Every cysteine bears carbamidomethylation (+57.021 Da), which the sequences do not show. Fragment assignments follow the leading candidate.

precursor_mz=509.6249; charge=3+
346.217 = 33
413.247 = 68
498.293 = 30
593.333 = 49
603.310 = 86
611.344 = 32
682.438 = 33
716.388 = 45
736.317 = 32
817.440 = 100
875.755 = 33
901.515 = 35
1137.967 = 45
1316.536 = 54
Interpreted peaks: y5 = 603.310, y6 +I = 716.388, y7 +T = 817.440, b4 = 413.247, b6 +PT = 611.344, b6-H2O = 593.333
Candidate: NGKIPTVTIEQAQK (90%)
Modifications: none | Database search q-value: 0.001 | Measured neutral mass: 1525.853 Da | Order not shown by the fragments: N1-I4, P5-T6, E10-K14

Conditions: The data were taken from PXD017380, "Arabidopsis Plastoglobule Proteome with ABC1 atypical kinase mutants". The biological material was derived from Arabidopsis thaliana. Experimental condition: strain: Col-0; time: 2.5 weeks growth; medium: soil, 16 hour photoperiod. The protein sample was treated with trypsin for digestion. Spectra were acquired on Q Exactive.